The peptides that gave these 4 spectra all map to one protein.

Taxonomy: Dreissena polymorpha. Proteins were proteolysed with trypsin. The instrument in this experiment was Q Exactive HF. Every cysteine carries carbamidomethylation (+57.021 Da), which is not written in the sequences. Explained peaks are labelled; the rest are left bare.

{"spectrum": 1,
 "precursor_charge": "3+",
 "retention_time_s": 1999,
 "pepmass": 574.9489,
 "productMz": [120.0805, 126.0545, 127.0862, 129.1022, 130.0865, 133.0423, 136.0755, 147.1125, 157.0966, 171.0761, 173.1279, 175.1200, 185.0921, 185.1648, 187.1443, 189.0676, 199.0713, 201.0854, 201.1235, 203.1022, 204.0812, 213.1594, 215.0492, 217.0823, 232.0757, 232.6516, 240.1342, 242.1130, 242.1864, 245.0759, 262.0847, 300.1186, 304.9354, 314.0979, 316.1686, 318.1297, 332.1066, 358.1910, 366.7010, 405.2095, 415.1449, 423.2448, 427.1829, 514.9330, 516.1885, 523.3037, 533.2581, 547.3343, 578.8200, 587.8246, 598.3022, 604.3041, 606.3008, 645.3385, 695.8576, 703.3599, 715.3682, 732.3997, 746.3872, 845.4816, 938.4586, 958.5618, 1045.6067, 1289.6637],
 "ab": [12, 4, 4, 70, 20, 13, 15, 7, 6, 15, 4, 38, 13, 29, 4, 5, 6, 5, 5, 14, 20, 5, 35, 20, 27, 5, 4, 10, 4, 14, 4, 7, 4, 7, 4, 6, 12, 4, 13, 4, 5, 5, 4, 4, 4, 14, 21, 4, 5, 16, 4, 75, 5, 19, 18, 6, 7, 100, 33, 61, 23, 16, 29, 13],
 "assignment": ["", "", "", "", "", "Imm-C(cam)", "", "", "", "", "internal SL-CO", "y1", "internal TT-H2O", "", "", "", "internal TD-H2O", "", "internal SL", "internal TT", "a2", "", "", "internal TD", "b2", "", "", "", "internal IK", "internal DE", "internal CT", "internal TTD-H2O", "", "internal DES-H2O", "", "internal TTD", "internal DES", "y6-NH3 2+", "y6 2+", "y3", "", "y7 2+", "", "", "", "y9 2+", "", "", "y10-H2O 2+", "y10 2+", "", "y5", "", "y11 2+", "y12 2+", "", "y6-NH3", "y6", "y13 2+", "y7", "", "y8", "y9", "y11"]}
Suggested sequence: ACTTDESLIKAQTER, 0.99

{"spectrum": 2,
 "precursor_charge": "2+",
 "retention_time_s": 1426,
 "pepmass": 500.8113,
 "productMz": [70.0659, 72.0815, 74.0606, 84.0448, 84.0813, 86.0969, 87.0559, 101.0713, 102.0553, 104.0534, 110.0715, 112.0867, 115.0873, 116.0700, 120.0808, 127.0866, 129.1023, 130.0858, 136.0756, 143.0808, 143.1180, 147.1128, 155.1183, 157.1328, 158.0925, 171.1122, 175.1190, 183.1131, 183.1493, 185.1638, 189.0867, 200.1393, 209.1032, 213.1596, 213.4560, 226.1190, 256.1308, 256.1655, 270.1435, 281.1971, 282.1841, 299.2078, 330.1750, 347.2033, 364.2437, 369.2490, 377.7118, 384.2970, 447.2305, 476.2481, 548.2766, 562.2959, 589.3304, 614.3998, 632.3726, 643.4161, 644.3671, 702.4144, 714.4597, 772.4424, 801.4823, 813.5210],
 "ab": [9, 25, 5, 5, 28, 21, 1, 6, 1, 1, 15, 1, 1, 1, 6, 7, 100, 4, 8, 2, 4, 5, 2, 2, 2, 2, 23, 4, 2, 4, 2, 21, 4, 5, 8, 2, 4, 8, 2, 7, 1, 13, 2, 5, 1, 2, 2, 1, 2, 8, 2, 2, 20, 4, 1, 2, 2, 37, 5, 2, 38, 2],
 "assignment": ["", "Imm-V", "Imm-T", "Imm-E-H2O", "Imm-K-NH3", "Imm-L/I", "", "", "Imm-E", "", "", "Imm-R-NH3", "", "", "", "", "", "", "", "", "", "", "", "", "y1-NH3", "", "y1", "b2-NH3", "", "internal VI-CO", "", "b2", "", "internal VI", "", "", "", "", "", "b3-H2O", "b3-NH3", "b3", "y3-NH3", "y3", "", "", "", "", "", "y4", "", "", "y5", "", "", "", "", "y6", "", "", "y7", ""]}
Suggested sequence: AKVILETAR, 0.99

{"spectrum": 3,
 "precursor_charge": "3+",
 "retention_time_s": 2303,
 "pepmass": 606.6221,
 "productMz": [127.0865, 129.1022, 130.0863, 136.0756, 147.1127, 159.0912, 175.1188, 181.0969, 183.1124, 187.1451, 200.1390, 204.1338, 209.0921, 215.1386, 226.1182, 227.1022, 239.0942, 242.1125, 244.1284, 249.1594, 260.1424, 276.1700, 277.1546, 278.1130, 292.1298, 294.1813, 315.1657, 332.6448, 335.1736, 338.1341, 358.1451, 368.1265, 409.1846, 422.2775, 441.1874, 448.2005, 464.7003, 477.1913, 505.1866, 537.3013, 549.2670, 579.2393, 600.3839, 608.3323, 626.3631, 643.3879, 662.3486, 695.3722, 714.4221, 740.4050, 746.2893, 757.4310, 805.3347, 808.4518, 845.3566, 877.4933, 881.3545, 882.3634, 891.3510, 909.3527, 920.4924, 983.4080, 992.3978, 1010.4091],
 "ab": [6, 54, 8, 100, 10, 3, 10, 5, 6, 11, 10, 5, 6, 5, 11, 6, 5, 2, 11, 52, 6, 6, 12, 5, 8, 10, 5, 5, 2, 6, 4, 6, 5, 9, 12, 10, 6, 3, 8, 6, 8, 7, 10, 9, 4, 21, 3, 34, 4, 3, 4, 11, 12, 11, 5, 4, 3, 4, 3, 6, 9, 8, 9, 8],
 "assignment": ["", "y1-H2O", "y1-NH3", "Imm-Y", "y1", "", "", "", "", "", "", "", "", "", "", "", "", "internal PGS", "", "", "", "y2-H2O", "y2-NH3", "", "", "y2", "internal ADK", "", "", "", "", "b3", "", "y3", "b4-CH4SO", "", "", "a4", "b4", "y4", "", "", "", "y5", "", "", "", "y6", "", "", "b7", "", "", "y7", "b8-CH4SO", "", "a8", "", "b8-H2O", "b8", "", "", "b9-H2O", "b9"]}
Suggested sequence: M[+15.9949]GYHPGSYTLSADKFK, 0.99

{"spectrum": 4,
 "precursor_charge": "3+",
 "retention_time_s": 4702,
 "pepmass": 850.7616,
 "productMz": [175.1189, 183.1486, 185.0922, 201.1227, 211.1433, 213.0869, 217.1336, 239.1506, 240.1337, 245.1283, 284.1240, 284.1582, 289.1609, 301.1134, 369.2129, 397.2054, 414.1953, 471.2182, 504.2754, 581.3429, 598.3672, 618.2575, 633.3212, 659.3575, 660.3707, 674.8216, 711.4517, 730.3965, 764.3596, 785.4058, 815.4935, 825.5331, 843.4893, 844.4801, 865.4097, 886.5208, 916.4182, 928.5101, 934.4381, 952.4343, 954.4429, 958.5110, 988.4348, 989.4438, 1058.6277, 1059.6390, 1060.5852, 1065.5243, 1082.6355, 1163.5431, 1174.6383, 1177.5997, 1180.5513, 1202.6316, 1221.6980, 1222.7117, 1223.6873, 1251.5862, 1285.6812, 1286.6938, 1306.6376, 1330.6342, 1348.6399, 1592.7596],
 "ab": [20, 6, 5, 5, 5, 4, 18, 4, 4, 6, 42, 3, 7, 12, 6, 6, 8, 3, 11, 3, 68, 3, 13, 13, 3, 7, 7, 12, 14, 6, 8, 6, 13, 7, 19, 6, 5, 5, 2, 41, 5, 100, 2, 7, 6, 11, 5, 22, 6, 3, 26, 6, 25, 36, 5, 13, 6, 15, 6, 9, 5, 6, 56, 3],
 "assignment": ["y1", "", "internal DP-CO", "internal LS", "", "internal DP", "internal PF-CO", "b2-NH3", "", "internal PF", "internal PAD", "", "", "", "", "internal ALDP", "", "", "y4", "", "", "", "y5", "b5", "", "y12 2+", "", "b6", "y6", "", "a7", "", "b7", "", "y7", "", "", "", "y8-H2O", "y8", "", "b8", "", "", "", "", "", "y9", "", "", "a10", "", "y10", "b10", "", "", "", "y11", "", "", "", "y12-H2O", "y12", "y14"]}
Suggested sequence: VRQFQALDPFPADLSTMESLER, 0.99

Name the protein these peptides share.
Uncharacterized protein (DPMN_084086, A0A9D4BI99).

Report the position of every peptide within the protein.
ACTTDESLIKAQTER (52-66), MGYHPGSYTLSADKFK (70-85), VRQFQALDPFPADLSTMESLER (130-151), AKVILETAR (216-224).

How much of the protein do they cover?
Covered residues: 62/233 (27%).